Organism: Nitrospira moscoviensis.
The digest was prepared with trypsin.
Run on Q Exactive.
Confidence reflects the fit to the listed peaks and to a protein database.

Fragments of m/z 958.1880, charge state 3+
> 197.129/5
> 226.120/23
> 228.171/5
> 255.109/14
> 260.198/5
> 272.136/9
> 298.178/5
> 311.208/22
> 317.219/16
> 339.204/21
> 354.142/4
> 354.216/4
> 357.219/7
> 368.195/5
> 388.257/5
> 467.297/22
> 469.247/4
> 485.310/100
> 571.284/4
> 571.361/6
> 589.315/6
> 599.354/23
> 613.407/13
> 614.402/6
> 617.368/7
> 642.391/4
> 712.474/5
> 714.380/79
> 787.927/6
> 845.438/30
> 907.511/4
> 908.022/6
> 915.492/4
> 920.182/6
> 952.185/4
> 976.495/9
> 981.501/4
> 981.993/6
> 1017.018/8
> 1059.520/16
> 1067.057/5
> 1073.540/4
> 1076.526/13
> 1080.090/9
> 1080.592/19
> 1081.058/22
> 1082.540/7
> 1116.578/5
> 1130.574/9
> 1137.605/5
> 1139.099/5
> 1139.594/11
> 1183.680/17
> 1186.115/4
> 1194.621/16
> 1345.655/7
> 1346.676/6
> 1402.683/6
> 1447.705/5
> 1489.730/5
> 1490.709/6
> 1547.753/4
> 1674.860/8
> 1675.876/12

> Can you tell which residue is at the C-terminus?
Lysine (K)

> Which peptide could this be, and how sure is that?
DRLTIN(+0.98)MVDRVLFDSGQAQVKPAGLK
Confidence: very high
Also possible: nothing close

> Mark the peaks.
226.120 -> int(PAG), 228.171 -> int(VK), 255.109 -> b2-17, 260.198 -> y2, 272.136 -> b2, 317.219 -> y3, 339.204 -> int(PAGL), 354.216 -> int(KPAG), 368.195 -> b3-17, 388.257 -> y4, 469.247 -> b4-17, 485.310 -> y5, 571.361 -> a5, 599.354 -> b5, 613.407 -> y6, 712.474 -> y7, 714.380 -> b6, 787.927 -> b13^2+, 845.438 -> b14^2+, 907.511 -> y17^2+, 952.185 -> precursor-18^3+, 981.501 -> b17^2+, 1017.018 -> b18^2+, 1059.520 -> b9, 1080.090 -> y20^2+, 1080.592 -> y20^2+ 13C, 1081.058 -> b19^2+, 1130.574 -> b20^2+, 1137.605 -> y21^2+, 1183.680 -> y12, 1186.115 -> b21-17^2+, 1194.621 -> b21^2+